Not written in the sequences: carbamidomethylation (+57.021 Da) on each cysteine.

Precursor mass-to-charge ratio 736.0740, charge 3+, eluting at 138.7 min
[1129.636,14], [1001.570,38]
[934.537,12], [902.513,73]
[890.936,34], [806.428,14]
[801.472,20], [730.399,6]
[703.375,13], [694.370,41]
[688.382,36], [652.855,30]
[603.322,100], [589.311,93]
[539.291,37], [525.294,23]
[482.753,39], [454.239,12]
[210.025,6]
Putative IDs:
#1 ARLEQAHTGLQVTLVPMVSR (high, 90%)
Theoretical neutral mass: 2205.2052 Da
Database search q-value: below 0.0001
Peak annotations:
* 589.311 = y5
* 688.382 = y6
* 801.472 = y7
* 902.513 = y8
* 1001.570 = y9
* 1129.636 = y10
* 806.428 = b7
* 454.239 = b8(2+)
* 482.753 = b9(2+)
* 539.291 = b10(2+)
* 603.322 = b11(2+)
* 652.855 = b12(2+)
* 703.375 = b13(2+)
* 694.370 = b13-18(2+)
* 730.399 = precursor-17(3+)

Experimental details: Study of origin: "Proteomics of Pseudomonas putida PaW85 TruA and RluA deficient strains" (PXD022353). Sample source (organism): Pseudomonas putida KT2440. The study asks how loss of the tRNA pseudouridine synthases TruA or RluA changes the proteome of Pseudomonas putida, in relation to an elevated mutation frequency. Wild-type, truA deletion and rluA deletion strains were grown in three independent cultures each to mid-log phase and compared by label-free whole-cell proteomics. Recorded for this sample: strain: PaW85 (KT2440 isogenic); material: whole cells; genotype: wild type; medium: M9 glucose + casamino acids; time: mid-log phase. Enzyme: trypsin. Note that the instrument was LTQ Orbitrap XL.